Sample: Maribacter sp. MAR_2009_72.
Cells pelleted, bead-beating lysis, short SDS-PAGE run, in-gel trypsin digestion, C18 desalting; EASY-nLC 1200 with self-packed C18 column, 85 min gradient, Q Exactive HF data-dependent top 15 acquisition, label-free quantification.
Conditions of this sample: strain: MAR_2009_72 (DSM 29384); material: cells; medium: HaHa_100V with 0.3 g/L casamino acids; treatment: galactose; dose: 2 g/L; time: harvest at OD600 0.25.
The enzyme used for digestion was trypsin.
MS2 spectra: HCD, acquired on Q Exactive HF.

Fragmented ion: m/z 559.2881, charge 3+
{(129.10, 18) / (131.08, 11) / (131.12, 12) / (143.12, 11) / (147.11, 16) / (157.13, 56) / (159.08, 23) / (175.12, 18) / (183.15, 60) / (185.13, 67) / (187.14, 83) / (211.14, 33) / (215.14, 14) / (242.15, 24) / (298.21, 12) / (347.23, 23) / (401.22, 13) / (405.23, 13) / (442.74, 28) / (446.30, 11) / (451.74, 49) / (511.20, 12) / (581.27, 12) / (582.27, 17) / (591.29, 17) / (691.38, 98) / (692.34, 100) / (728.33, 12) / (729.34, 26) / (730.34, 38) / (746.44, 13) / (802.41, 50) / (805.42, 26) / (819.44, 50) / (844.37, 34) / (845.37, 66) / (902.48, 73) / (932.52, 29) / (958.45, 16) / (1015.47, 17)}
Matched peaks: 129.10: y1-H2O, 147.11: y1, 511.20: b4-NH3, 692.34: b13-H2O++, 746.44: y7
Peptide call: QFHDMLGTGSTLIQK
Match confidence: possible, 60%
Competing matches: none of these, possible, 40%